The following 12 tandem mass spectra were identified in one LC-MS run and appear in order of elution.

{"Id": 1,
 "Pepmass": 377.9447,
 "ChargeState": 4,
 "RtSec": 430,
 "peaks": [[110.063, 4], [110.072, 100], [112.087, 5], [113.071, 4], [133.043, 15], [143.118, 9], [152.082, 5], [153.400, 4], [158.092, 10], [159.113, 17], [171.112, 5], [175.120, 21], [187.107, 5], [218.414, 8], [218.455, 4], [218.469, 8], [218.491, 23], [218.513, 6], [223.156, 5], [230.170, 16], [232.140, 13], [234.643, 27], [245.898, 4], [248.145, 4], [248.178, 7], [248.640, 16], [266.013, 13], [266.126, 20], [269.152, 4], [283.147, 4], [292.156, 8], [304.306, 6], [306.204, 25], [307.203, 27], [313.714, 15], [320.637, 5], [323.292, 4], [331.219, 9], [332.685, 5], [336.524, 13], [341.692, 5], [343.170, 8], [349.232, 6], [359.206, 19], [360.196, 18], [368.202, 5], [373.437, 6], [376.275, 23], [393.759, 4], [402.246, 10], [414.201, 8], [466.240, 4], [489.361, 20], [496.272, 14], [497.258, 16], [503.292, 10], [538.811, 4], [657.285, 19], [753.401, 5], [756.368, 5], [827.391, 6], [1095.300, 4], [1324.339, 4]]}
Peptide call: (tmt)-EHSVAVC(cam)HQGR [0.99]
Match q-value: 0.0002
Order not shown by the fragments: none
Peak assignments:
| m/z | ion |
|---|---|
| 175.120 | y1 |
| 232.140 | y2 |
| 360.196 | y3 |
| 497.258 | y4 |
| 657.285 | y5 |
| 756.368 | y6 |
| 827.391 | y7 |
| 414.201 | y7(2+) |
| 359.206 | b1 |
| 496.272 | b2 |
| 248.640 | b2(2+) |
| 292.156 | b3(2+) |
| 341.692 | b4(2+) |
| 753.401 | b5 |
| 158.092 | y1-17 |
| 343.170 | y3-17 |
| 320.637 | y5-17(2+) |
| 283.147 | b3-18(2+) |
| 332.685 | b4-18(2+) |
| 368.202 | b5-18(2+) |
| 331.219 | a1 |
| 373.437 | precursor-18(4+) |
| 143.118 | internal VA-28 |
| 159.113 | internal SV-28 |
| 171.112 | internal VA |
| 187.107 | internal SV |
| 266.126 | internal HQ |
| 110.072 | H immonium |
| 112.087 | R-17 immonium |
| 133.043 | C(cam) immonium |
| 230.170 | whole tag |

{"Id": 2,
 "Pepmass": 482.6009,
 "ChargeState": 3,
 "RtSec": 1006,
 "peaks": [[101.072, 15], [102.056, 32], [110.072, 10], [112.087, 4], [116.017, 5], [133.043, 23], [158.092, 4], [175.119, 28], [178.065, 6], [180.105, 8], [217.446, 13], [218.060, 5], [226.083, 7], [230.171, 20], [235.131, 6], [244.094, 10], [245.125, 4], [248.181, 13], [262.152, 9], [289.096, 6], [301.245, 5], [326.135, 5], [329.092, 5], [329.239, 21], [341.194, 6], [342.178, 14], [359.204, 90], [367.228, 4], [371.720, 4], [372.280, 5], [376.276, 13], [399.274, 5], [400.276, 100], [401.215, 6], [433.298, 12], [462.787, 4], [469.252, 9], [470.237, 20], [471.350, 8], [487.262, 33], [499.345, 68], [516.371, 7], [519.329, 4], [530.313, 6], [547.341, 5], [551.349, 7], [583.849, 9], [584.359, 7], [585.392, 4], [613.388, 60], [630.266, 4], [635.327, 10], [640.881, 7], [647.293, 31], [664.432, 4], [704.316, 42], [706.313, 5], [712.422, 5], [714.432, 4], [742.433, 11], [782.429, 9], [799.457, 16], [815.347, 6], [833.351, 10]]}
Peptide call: (tmt)-HLALM(ox)PHPER [0.90]
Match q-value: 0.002
Order not shown by the fragments: L2-A3, P6-H7, P8-E9
Peak assignments:
| m/z | ion |
|---|---|
| 175.119 | y1 |
| 401.215 | y3 |
| 635.327 | y5 |
| 367.228 | b1 |
| 551.349 | b3 |
| 664.432 | b4 |
| 158.092 | y1-17 |
| 102.056 | E immonium |
| 110.072 | H immonium |
| 112.087 | R-17 immonium |
| 230.171 | whole tag |
Apparently also in the isolation window: (tmt)-VAVNEGC(cam)QPSR, 3+, precursor 482.58. Ions: y2 262.152, y3 359.204, b2 400.276, y4 487.262, b3 499.345, b4 613.388, y5 647.293, y6 704.316, b5 742.433, y7 833.351

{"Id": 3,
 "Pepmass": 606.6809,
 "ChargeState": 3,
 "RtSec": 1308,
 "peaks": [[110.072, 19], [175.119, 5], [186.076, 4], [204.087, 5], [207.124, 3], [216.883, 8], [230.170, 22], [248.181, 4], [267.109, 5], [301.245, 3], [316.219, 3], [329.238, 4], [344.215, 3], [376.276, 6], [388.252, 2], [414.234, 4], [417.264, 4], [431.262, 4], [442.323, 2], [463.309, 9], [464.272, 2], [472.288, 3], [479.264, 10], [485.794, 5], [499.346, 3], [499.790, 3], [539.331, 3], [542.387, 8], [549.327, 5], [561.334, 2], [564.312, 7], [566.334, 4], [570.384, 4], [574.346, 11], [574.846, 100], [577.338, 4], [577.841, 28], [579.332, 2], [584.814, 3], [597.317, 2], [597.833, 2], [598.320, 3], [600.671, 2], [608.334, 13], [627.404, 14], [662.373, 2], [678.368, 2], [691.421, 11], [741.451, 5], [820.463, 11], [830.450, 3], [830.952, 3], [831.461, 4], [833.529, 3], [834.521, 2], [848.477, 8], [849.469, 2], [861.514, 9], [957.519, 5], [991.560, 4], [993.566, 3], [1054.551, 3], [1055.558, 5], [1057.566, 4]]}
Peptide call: (tmt)-VLGQPHHELDSK(tmt) [0.99]
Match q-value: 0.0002
Order not shown by the fragments: P5-H6, L9-D10
Peak assignments:
| m/z | ion |
|---|---|
| 376.276 | y1 |
| 463.309 | y2 |
| 691.421 | y4 |
| 820.463 | y5 |
| 957.519 | y6 |
| 479.264 | y6(2+) |
| 329.238 | b1 |
| 442.323 | b2 |
| 499.346 | b3 |
| 627.404 | b4 |
| 861.514 | b6 |
| 431.262 | b6(2+) |
| 499.790 | b7(2+) |
| 564.312 | b8(2+) |
| 678.368 | b10(2+) |
| 301.245 | a1 |
| 110.072 | H immonium |
| 230.170 | whole tag |

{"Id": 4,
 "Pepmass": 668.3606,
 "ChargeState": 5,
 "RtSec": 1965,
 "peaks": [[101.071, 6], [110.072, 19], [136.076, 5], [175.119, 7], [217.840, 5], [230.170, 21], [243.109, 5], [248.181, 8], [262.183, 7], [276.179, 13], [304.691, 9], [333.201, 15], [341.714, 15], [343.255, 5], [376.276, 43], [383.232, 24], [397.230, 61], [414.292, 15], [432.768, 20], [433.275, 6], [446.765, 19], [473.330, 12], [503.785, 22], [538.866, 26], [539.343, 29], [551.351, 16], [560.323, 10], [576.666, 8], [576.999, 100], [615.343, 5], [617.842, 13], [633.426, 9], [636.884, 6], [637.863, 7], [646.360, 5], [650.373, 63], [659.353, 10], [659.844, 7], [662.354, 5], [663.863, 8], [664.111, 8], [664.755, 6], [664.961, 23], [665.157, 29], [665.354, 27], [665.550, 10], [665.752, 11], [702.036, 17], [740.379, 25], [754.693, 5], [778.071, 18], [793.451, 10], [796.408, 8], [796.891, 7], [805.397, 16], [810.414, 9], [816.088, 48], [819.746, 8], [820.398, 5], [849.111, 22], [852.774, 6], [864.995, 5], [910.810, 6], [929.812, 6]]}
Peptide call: (tmt)-LAHGGQVNLDMEDHRDEDFVK(tmt)PK(tmt) [0.99]
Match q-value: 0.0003
Order not shown by the fragments: M11-E12, H14-D18, F19-K21
Peak assignments:
| m/z | ion |
|---|---|
| 376.276 | y1 |
| 473.330 | y2 |
| 538.866 | y5(2+) |
| 864.995 | y10(2+) |
| 576.999 | y10(3+) |
| 615.343 | y11(3+) |
| 702.036 | y13(3+) |
| 740.379 | y14(3+) |
| 778.071 | y15(3+) |
| 816.088 | y16(3+) |
| 849.111 | y17(3+) |
| 910.810 | y19(3+) |
| 929.812 | y20(3+) |
| 343.255 | b1 |
| 414.292 | b2 |
| 551.351 | b3 |
| 276.179 | b3(2+) |
| 304.691 | b4(2+) |
| 333.201 | b5(2+) |
| 793.451 | b6 |
| 397.230 | b6(2+) |
| 446.765 | b7(2+) |
| 503.785 | b8(2+) |
| 560.323 | b9(2+) |
| 617.842 | b10(2+) |
| 805.397 | b13(2+) |
| 754.693 | b18(3+) |
| 796.891 | b13-17(2+) |
| 664.755 | precursor-18(5+) |
| 243.109 | internal GGQ |
| 101.071 | Q immonium |
| 110.072 | H immonium |
| 230.170 | whole tag |
| 664.961 | precursor-18(5+) M+1 |
| 665.157 | precursor-18(5+) M+2 |
| 665.354 | precursor-18(5+) M+3 |

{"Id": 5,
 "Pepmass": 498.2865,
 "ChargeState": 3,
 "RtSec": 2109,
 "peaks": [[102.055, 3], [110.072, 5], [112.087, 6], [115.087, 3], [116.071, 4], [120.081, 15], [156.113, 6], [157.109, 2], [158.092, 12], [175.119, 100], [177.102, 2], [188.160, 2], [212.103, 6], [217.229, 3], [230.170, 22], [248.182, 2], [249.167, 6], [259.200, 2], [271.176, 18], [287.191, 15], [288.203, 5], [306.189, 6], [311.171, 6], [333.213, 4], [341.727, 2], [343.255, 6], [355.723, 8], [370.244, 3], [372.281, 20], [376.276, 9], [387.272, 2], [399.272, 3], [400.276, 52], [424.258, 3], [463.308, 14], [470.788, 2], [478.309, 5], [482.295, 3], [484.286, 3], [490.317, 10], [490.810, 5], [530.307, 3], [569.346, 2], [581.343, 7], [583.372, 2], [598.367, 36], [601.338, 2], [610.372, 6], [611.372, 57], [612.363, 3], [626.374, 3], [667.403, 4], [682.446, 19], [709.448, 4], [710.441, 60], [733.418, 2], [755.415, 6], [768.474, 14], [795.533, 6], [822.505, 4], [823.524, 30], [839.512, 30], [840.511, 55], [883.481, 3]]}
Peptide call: (tmt)-IPEGEAGFSK(tmt) [0.90]
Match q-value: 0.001
Order not shown by the fragments: P2-E3
Peak assignments:
| m/z | ion |
|---|---|
| 376.276 | y1 |
| 463.308 | y2 |
| 610.372 | y3 |
| 667.403 | y4 |
| 343.255 | b1 |
| 569.346 | b3 |
| 626.374 | b4 |
| 755.415 | b5 |
| 883.481 | b7 |
| 102.055 | E immonium |
| 120.081 | F immonium |
| 230.170 | whole tag |

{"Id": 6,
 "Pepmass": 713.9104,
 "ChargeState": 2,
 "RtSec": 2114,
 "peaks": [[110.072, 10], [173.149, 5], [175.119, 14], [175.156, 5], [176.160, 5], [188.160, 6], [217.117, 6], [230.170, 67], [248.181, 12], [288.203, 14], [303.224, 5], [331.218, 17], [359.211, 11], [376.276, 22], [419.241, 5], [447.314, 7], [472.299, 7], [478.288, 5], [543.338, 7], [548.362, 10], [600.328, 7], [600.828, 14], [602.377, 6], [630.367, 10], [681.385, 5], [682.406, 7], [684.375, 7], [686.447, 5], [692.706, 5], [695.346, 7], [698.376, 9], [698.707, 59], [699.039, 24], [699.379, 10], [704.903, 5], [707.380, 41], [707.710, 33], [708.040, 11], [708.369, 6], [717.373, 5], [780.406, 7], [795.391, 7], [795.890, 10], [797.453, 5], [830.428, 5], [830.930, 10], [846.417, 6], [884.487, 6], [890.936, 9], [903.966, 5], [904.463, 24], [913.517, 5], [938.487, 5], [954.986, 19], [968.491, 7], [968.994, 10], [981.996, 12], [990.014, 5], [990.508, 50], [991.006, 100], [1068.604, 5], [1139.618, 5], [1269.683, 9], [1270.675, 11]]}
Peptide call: (tmt)-ELASPVSPELR [0.90]
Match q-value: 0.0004
Order not shown by the fragments: P5-S7, P8-E9
Peak assignments:
| m/z | ion |
|---|---|
| 175.119 | y1 |
| 288.203 | y2 |
| 797.453 | y7 |
| 884.487 | y8 |
| 1068.604 | y10 |
| 359.211 | b1 |
| 472.299 | b2 |
| 543.338 | b3 |
| 630.367 | b4 |
| 913.517 | b7 |
| 1139.618 | b9 |
| 938.487 | y9-17 |
| 331.218 | a1 |
| 602.377 | a4 |
| 704.903 | precursor-18(2+) |
| 230.170 | whole tag |

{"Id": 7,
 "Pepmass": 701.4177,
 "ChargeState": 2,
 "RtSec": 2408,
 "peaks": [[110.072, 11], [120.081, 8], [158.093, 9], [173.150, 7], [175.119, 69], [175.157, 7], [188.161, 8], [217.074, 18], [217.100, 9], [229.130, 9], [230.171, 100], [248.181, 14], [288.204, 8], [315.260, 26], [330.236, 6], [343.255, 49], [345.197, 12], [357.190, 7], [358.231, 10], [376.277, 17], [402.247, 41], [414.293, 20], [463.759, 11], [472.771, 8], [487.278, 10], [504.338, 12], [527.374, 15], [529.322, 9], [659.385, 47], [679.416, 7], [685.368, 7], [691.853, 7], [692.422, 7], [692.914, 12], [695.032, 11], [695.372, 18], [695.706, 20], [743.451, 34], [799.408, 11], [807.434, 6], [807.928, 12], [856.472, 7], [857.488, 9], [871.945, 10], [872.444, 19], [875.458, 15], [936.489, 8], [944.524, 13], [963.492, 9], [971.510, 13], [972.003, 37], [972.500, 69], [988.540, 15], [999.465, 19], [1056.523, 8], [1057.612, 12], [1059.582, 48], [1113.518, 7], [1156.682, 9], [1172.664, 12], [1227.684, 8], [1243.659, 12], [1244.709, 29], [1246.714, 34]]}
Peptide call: (tmt)-IALTDNSLVAR [0.99]
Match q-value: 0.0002
Order not shown by the fragments: T4-D5
Peak assignments:
| m/z | ion |
|---|---|
| 175.119 | y1 |
| 659.385 | y6 |
| 875.458 | y8 |
| 988.540 | y9 |
| 1059.582 | y10 |
| 343.255 | b1 |
| 414.293 | b2 |
| 527.374 | b3 |
| 743.451 | b5 |
| 857.488 | b6 |
| 944.524 | b7 |
| 1057.612 | b8 |
| 1156.682 | b9 |
| 158.093 | y1-17 |
| 229.130 | y2-17 |
| 971.510 | y9-17 |
| 315.260 | a1 |
| 230.171 | whole tag |

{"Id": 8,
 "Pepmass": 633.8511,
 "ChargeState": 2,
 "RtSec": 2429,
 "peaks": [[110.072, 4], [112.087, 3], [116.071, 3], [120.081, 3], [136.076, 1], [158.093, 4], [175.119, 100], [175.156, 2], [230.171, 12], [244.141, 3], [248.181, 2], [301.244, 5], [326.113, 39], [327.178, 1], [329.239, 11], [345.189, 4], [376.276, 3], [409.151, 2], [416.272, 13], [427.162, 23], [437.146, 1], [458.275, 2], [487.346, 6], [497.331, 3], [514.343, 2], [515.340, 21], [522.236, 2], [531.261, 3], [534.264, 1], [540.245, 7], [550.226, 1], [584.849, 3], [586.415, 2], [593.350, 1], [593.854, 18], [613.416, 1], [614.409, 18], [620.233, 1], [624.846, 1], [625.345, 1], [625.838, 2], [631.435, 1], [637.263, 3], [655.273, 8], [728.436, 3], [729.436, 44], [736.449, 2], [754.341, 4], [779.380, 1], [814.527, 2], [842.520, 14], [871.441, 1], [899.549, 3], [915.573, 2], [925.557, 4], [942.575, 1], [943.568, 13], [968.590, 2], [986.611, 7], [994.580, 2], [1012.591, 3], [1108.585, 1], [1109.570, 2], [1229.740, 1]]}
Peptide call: (tmt)-EGDFTLSLR [0.90]
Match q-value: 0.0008
Order not shown by the fragments: E1-D3, F4-T5, L6-L8
Peak assignments:
| m/z | ion |
|---|---|
| 175.119 | y1 |
| 736.449 | y6 |
| 531.261 | b3 |
| 779.380 | b5 |
| 158.093 | y1-17 |
| 624.846 | precursor-18(2+) |
| 625.345 | precursor-17(2+) |
| 112.087 | R-17 immonium |
| 120.081 | F immonium |
| 230.171 | whole tag |

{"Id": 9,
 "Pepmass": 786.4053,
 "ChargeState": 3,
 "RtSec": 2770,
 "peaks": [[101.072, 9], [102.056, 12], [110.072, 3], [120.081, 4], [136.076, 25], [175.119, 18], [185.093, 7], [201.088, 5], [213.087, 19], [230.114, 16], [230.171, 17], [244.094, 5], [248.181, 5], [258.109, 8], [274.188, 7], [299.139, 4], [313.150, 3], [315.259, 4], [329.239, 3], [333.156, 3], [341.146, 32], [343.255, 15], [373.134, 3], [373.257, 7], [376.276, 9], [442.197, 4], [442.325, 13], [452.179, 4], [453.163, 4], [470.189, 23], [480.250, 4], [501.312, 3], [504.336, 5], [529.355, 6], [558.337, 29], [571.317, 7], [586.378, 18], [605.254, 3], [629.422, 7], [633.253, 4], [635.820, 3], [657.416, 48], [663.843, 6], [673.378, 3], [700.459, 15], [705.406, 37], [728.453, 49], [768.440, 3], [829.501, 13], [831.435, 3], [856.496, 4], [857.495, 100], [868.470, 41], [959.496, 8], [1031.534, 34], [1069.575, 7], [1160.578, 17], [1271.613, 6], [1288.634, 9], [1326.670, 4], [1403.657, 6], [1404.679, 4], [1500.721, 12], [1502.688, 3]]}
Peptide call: (tmt)-IVSGAAEPDQEYYFGQVVR [0.99]
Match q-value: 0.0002
Order not shown by the fragments: none
Peak assignments:
| m/z | ion |
|---|---|
| 175.119 | y1 |
| 274.188 | y2 |
| 373.257 | y3 |
| 501.312 | y4 |
| 558.337 | y5 |
| 705.406 | y6 |
| 868.470 | y7 |
| 1031.534 | y8 |
| 1160.578 | y9 |
| 1288.634 | y10 |
| 1403.657 | y11 |
| 1500.721 | y12 |
| 343.255 | b1 |
| 442.325 | b2 |
| 529.355 | b3 |
| 586.378 | b4 |
| 657.416 | b5 |
| 728.453 | b6 |
| 857.495 | b7 |
| 1069.575 | b9 |
| 1326.670 | b11 |
| 1271.613 | y10-17 |
| 635.820 | y10-18(2+) |
| 315.259 | a1 |
| 629.422 | a5 |
| 700.459 | a6 |
| 829.501 | a7 |
| 185.093 | internal PD-28 |
| 201.088 | internal AE |
| 213.087 | internal PD |
| 230.114 | internal QE-28 |
| 244.094 | internal DQ |
| 258.109 | internal QE |
| 333.156 | internal FGQ |
| 341.146 | internal PDQ |
| 373.134 | internal DQE |
| 470.189 | internal EPDQ |
| 633.253 | internal PDQEY |
| 101.072 | Q immonium |
| 102.056 | E immonium |
| 120.081 | F immonium |
| 136.076 | Y immonium |
| 230.171 | whole tag |

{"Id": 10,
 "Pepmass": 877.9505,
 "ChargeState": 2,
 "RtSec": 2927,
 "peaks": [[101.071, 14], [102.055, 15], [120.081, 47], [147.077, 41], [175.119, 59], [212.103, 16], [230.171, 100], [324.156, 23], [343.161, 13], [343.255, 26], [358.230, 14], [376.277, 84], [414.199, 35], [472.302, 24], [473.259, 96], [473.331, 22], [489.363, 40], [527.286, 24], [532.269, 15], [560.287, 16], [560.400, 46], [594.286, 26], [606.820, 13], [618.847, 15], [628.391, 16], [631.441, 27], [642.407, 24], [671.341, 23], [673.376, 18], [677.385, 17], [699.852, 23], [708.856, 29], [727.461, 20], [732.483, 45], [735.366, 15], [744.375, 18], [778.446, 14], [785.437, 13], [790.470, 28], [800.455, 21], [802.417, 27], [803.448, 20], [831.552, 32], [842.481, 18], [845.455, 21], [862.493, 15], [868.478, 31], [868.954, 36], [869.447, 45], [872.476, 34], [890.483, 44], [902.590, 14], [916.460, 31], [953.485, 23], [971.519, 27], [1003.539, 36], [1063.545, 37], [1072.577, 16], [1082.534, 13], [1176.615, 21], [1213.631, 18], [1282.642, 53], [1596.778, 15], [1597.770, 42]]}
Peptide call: (tmt)-GADSLENFLFQER [0.99]
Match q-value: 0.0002
Order not shown by the fragments: G1-A2, F10-E12
Peak assignments:
| m/z | ion |
|---|---|
| 175.119 | y1 |
| 953.485 | y7 |
| 1082.534 | y8 |
| 1282.642 | y10 |
| 358.230 | b2 |
| 473.259 | b3 |
| 560.287 | b4 |
| 673.376 | b5 |
| 802.417 | b6 |
| 916.460 | b7 |
| 1063.545 | b8 |
| 1176.615 | b9 |
| 868.954 | precursor-18(2+) |
| 869.447 | precursor-17(2+) |
| 101.071 | Q immonium |
| 102.055 | E immonium |
| 120.081 | F immonium |
| 230.171 | whole tag |

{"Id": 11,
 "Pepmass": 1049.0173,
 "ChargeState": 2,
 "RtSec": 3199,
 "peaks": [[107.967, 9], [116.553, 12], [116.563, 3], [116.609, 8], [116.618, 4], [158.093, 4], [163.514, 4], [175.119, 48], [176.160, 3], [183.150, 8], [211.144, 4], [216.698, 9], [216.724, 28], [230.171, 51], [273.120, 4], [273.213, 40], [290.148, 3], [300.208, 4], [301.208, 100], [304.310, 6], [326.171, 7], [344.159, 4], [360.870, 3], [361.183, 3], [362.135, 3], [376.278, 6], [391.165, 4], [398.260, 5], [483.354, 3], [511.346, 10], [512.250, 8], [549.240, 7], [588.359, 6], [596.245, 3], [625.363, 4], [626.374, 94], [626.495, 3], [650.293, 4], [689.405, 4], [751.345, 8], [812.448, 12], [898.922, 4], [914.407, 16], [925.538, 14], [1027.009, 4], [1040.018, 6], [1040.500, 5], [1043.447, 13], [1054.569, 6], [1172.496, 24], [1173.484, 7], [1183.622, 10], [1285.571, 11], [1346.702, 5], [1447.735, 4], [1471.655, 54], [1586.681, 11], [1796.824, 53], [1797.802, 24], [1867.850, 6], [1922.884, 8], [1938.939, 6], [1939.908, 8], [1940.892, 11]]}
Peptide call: (tmt)-APIDWIEEYTTGMADR [0.99]
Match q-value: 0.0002
Order not shown by the fragments: G12-M13
Peak assignments:
| m/z | ion |
|---|---|
| 175.119 | y1 |
| 290.148 | y2 |
| 361.183 | y3 |
| 549.240 | y5 |
| 650.293 | y6 |
| 751.345 | y7 |
| 914.407 | y8 |
| 1043.447 | y9 |
| 1172.496 | y10 |
| 1285.571 | y11 |
| 1471.655 | y12 |
| 1586.681 | y13 |
| 1796.824 | y15 |
| 898.922 | y15(2+) |
| 301.208 | b1 |
| 398.260 | b2 |
| 511.346 | b3 |
| 626.374 | b4 |
| 812.448 | b5 |
| 925.538 | b6 |
| 1054.569 | b7 |
| 1183.622 | b8 |
| 1346.702 | b9 |
| 1447.735 | b10 |
| 1922.884 | b15 |
| 158.093 | y1-17 |
| 273.120 | y2-17 |
| 344.159 | y3-17 |
| 273.213 | a1 |
| 483.354 | a3 |
| 1040.018 | precursor-18(2+) |
| 1040.500 | precursor-17(2+) |
| 183.150 | internal PI-28 |
| 211.144 | internal PI |
| 326.171 | internal PID |
| 391.165 | internal TTGM |
| 512.250 | internal PIDW |
| 230.171 | whole tag |

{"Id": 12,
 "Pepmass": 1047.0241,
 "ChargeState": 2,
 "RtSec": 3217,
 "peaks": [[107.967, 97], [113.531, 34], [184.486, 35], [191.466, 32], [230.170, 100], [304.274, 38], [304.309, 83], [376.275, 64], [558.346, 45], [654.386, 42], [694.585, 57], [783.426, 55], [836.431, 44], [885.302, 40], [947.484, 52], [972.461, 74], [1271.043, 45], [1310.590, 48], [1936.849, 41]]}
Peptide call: (tmt)-SQLYDDLMDEFMK(tmt) [0.90]
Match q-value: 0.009
Order not shown by the fragments: S1-L3, Y4-D5, D6-D9, F11-M12
Peak assignments:
| m/z | ion |
|---|---|
| 376.275 | y1 |
| 654.386 | y3 |
| 783.426 | y4 |
| 558.346 | b3 |
| 836.431 | b5 |
| 1310.590 | b9 |
| 230.170 | whole tag |

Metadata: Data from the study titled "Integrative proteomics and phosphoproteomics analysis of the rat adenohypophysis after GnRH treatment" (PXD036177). The specimen is from Rattus norvegicus. The sample: material: adenohypophysis; multiplexed conditions: negative control and GnRH (gonadorelin) treated. Protein digestion was performed with trypsin. Instrument: Q Exactive HF; fragmentation: HCD.